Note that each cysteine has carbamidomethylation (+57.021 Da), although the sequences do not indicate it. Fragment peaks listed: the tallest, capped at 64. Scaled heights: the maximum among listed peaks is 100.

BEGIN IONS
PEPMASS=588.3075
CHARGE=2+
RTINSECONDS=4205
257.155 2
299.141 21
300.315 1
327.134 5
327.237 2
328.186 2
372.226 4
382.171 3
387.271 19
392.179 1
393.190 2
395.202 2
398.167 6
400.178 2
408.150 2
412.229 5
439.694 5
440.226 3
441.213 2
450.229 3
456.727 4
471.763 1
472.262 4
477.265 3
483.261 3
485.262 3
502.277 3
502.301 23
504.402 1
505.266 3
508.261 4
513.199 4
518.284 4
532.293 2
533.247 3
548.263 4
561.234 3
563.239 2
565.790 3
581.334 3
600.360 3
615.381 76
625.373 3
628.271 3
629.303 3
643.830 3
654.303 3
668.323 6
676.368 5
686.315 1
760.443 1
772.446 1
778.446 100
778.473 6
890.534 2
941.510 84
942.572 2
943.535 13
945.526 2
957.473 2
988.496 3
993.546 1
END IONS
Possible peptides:
1. AYYYLDLVR (99%)
Mods: none; Formula: C57H82N12O15; Theoretical neutral mass: 1174.6023 Da; Precursor error: -1.5 ppm; Share of listed intensity explained: 69%; Cleavages seen: 5 of 8; From protein: Starch-binding associating with outer membrane (SAMN05444388_101373, A0A1M5GES7); Observed mass: 1174.600 Da; Order taken from the database: A1-Y2, L7-R9
Fragment matches:
387.271	y3
502.301	y4
615.381	y5
778.446	y6
941.510	y7
398.167	b3
561.234	b4
299.141	internal YY-28
327.134	internal YY
328.186	internal DLV
392.179	internal YLD
505.266	internal YLDL

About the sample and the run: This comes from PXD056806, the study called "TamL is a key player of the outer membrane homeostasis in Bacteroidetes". The sample originates from Flavobacterium johnsoniae. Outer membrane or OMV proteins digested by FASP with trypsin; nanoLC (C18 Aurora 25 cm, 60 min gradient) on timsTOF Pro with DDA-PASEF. Experimental condition: medium: CYE medium. The protease used was trypsin. The instrument used was timsTOF Pro.